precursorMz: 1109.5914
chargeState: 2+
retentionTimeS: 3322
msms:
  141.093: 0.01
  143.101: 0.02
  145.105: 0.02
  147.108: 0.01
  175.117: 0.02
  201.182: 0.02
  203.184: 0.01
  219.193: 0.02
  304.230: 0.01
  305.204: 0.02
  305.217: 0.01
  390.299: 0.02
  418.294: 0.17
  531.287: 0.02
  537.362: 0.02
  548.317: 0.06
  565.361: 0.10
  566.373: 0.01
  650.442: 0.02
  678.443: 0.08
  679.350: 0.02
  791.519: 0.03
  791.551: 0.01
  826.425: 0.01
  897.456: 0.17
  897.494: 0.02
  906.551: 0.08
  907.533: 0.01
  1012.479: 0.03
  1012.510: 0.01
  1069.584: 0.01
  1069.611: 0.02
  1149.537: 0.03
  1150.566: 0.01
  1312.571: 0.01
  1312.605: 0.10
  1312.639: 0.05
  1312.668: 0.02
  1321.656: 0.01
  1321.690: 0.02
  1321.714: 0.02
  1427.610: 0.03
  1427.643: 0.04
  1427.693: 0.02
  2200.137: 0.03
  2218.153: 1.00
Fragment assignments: 175.117 y1 +R; 548.317 y4 +PYL; 679.350 y5 +M; 826.425 y6 +F; 897.456 y7 +A; 1012.479 y8 +D; 1149.537 y9 +H; 1312.605 y10 +Y; 1427.643 y11 +D; 418.294 b1 +(+304.21)-L; 565.361 b2 +F; 678.443 b3 +I; 791.519 b4 +L; 906.551 b5 +D; 1069.611 b6 +Y; 1321.714 b8 +HD; 531.287 y4-NH3; 390.299 a1; 537.362 a2; 650.442 a3; 2218.153 precursor
Shortlist:
1. (+304.21)-LFILDYHDAFMPYLR | 0.99
Molecular formula: C100[13C]7H156N23[15N]O25S; Monoisotopic mass: 2217.1599 Da; Cleavages seen: 12 of 14; Measured neutral mass: 2217.168 Da; Order not fixed by the main ion series: P12-L14

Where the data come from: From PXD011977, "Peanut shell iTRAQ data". Organism(s): Arachis hypogaea. Conditions of this sample: run type: fraction series; material: shell; extract: high-pH reversed-phase peptide fraction; itraq channels: mixed treatment conditions. Enzyme: trypsin. Instrument for these spectra: TripleTOF 5600.